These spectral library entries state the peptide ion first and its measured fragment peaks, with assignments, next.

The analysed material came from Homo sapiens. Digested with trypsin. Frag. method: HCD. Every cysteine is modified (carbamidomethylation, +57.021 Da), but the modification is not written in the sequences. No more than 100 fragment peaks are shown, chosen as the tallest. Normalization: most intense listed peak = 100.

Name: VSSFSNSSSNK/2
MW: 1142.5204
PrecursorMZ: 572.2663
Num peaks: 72
120.081 4 imm(F)
120.095 1
122.097 3
129.102 3 y1-H2O
137.103 1
137.116 2
147.112 2 y1
155.126 2
159.112 4 a2
169.097 2 b2-H2O
175.118 2
185.127 9
187.107 3 b2
193.133 1
202.081 1
207.112 3
220.130 5
221.126 5
225.123 1
226.118 1
238.153 3
243.132 1
256.128 3 b3-H2O
261.155 2 y2
303.211 2
313.149 2
319.197 2
321.235 11
330.177 1 y3-H2O
331.161 1 y3-NH3
342.139 1
348.186 2 y3
359.167 2
389.239 1
413.237 2
435.219 2 y4
438.269 1
459.742 2
466.263 4
470.209 1 y9-H2O++
480.767 2
495.265 9
503.771 9
504.271 100
522.250 3 y5
527.795 1
542.278 2
549.345 3
554.302 3
555.283 2
562.816 2
563.317 19
567.311 2
595.306 5
636.292 3 y6
671.320 2
678.388 3
708.389 3
723.324 8 y7
751.432 1
770.388 4
789.418 2
807.429 4
822.418 1
823.415 21
841.435 3
870.390 3 y8
888.484 2
906.497 6
944.504 2
957.424 6 y9
1044.455 5 y10
How sure: confident, 99%